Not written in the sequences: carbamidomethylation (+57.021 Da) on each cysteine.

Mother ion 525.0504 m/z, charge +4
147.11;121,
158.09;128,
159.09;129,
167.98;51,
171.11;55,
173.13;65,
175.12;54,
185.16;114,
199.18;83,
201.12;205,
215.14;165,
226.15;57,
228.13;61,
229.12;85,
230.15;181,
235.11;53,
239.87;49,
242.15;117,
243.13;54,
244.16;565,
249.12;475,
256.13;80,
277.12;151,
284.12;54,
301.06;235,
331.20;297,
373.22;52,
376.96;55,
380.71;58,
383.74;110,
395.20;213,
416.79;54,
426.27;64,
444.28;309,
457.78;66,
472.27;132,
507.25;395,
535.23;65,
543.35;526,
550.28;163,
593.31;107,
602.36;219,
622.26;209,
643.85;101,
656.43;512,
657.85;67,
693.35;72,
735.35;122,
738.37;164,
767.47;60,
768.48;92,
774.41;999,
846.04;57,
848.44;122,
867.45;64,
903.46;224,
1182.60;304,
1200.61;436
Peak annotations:
| m/z | ion |
|---|---|
| 147.11 | y1 +K |
| 244.16 | y2 +P |
| 331.20 | y3 +S |
| 444.28 | y4 +L |
| 543.35 | y5 +V |
| 656.43 | y6 +L |
| 230.15 | b2 +TK |
| 472.27 | b4 +EL |
| 550.28 | b10(2+) |
| 1200.61 | b11 +T |
| 226.15 | y2-H2O |
| 426.27 | y4-H2O |
| 767.47 | y7-NH3 |
| 383.74 | y7-H2O(2+) |
| 1182.60 | b11-H2O |
| 284.12 | internal-PGE |
ID: TKELKPGESETLQLVLSPK
Assignment confidence: 0.99
Chemical formula: C93H161N23O31
Theoretical neutral mass: 2096.1729 Da
Cleavages seen: 10 of 18
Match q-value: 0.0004
Protein's organism: Flavobacterium johnsoniae
Measured neutral mass: 2096.172 Da

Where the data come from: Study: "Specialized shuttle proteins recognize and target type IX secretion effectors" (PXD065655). Source organism: Flavobacterium johnsoniae. Recorded for this sample: strain: CJ1827 (streptomycin-resistant derivative of ATCC 17061); material: cell lysate; medium: Casitone Yeast Extract (CYE); extract: anti-GFP co-immunoprecipitation after DSSO cross-linking. Proteins were proteolysed with trypsin. MS/MS acquired on Q Exactive Plus. Fragment peaks have been charge-reduced to 1+ wherever their charge could be determined.